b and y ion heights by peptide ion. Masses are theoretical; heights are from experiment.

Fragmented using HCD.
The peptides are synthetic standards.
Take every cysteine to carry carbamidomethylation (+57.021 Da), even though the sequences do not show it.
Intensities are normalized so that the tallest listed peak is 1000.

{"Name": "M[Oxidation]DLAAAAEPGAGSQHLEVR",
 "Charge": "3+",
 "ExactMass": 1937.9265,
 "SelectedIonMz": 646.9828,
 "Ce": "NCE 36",
 "mz": [175.1190,263.0696,274.1874,376.1537,403.2299,447.1908,463.2462,498.7647,516.3140,518.2279,527.2755,575.8018,589.2650,653.3729,711.3602,781.4315,868.4636,925.4850,996.5221,1053.5436,1150.5963,1279.6389,1350.6760],
 "abundance": [120,630,270,580,140,80,60,100,130,20,160,970,30,170,10,90,80,290,120,270,1000,60,20],
 "assignment": ["y1","b2","y2","b3","y3","b4","y8++","y9++","y4","b5","y10++","y11++","b6","y5","y14++","y6","y7","y8","y9","y10","y11","y12","y13"]}

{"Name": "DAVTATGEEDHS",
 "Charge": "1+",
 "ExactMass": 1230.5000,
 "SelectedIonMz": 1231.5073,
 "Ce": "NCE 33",
 "mz": [187.0713,243.1088,286.1397,358.1357,387.1874,458.2245,487.1783,559.2722,616.2209,673.2424,745.3363,774.2900,845.3271,874.3788,946.3748,989.4058,1045.4432,1116.4803,1126.4647],
 "abundance": [320,1000,350,530,290,180,550,160,230,860,70,870,500,60,470,60,90,230,330],
 "assignment": ["b2","y2","b3","y3","b4","b5","y4","b6","y5","y6","b8","y7","y8","b9","y9","b10","y10","y11","b11"]}

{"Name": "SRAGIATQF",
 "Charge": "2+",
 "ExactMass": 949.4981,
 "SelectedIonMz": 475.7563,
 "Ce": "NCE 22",
 "mz": [166.0863,244.1404,278.6637,294.1448,329.1876,372.1990,393.2169,395.1925,466.2296,485.2831,556.3202,636.3351,657.3679,707.3723,785.4265],
 "abundance": [960,80,40,340,310,30,340,160,90,480,1000,100,820,30,1000],
 "assignment": ["y1","b2","b6++","y2","b7++","b4","b8++","y3","y4","b5","b6","y6","b7","y7","b8"]}

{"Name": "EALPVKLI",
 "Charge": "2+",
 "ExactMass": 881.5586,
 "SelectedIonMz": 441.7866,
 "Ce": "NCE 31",
 "mz": [132.1019,201.0870,245.1860,285.2047,314.1711,341.7467,373.2809,472.3493,569.4021,682.4861,751.4713],
 "abundance": [170,820,80,1000,30,40,590,170,860,90,30],
 "assignment": ["y1","b2","y2","y5++","b3","y6++","y3","y4","y5","y6","b7"]}

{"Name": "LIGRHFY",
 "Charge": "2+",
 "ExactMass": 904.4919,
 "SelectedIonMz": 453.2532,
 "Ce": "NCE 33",
 "mz": [182.0812,227.1754,289.1821,329.1496,340.1692,362.7163,396.7112,440.2980,466.2085,577.3569,622.3096,679.3311,724.4253,792.4152],
 "abundance": [100,40,50,70,20,50,110,130,70,210,20,1000,20,440],
 "assignment": ["y1","b2","b5++","y2","y5++","b6++","y6++","b4","y3","b5","y4","y5","b6","y6"]}

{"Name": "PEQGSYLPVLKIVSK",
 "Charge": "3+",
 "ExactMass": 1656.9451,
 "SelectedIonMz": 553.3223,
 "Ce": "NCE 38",
 "mz": [147.1128,227.1026,234.1448,287.6998,333.2133,344.2418,355.1612,393.7760,412.1827,442.3024,446.2973,498.8444,499.2147,574.3923,662.2780,687.4763,775.3621,786.5447,883.5975,996.6816,1084.5674,1159.7449,1303.7983],
 "abundance": [300,1000,610,20,460,50,860,40,260,890,550,50,490,440,480,740,260,270,930,50,20,20,20],
 "assignment": ["y1","b2","y2","y5++","y3","y6++","b3","y7++","b4","y8++","y4","y9++","b5","y5","b6","y6","b7","y7","y8","y9","b10","y10","y12"]}